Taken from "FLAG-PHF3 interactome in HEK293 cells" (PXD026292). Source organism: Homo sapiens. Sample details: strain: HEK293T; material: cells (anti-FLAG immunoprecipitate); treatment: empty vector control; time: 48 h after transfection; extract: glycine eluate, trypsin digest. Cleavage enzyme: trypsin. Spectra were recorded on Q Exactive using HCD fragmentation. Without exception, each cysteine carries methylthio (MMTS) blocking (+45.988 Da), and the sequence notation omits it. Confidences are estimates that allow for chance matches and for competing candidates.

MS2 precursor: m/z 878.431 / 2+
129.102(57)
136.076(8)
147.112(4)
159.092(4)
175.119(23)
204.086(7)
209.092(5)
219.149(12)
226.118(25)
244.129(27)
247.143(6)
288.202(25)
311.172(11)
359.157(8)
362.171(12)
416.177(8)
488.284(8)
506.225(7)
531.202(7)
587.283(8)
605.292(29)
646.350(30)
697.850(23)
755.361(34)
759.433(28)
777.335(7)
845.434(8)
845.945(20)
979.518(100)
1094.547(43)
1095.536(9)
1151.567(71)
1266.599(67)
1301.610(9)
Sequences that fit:
#1 VFDKDGN(deam)GYISAAELR, probability 99%
Calculated mass: 1754.8475 Da | Matched intensity: 78% | Bonds covered: 11 of 15 | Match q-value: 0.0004 | Protein: Calmodulin-1 (CALM1, P0DP23) | Residues: 92-107 | Precursor neutral mass: 1754.847 Da | Residues the ladder does not order: V1-F2, G8-Y9, S11-A12, A13-E14
Marked peaks: 175.119 = y1; 288.202 = y2; 488.284 = y4; 646.350 = y6; 759.433 = y7; 979.518 = y9; 1094.547 = y10; 1151.567 = y11; 1266.599 = y12; 697.850 = y13^2; 755.361 = y14^2; 247.143 = b2; 362.171 = b3; 605.292 = b5; 777.335 = b7; 587.283 = b5-H2O; 219.149 = a2; 244.129 = int DK; 359.157 = int DKD; 416.177 = int DKDG; 506.225 = int FDKD; 136.076 = imm. Y